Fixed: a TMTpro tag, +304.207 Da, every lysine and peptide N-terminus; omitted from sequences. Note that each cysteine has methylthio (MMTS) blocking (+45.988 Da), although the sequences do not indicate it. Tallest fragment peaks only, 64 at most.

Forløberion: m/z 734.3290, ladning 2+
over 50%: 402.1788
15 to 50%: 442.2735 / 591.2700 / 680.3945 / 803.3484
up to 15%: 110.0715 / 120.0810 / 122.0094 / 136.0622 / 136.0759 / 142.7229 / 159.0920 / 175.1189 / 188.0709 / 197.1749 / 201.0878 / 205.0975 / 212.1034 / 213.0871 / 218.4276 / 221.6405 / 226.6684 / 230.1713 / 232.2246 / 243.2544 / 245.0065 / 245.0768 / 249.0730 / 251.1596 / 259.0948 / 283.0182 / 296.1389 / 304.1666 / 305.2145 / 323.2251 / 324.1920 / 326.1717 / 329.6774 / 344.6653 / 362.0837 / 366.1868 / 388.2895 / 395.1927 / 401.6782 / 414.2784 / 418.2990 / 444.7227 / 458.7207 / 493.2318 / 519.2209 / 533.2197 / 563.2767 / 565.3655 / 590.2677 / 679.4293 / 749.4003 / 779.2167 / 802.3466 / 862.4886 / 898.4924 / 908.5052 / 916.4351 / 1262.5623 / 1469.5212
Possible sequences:
1) HCPDLCVVW, 99%
Molecular formula: C58[13C]7H99N13[15N]2O15S4
Precursor mass error: -4.7 ppm
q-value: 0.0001
Organism: Homo sapiens
Precursor neutral mass: 1466.643 Da
Peptide ends: one end was not made by the enzyme
Order not fixed by the main ion series: P3-D4
Fragment matches: [(110.0715, "H immonium"), (159.0920, "W immonium"), (205.0975, "y1"), (213.0871, "int. PD"), (249.0730, "int. CV"), (304.1666, "y2"), (305.2145, "tag ion"), (326.1717, "int. PDL"), (362.0837, "int. CPD"), (402.1788, "b4(2+)"), (414.2784, "a1"), (442.2735, "b1"), (458.7207, "b5(2+)"), (533.2197, "b6(2+)"), (563.2767, "a2"), (591.2700, "b2"), (803.3484, "b4"), (916.4351, "b5")]

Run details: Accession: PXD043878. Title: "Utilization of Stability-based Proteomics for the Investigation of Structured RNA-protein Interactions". Sample from Homo sapiens. Conditions of this sample: strain: LNCaP; material: nuclear lysate. Digest: trypsin. Mass spectrometer Orbitrap Exploris 480, fragmentation HCD.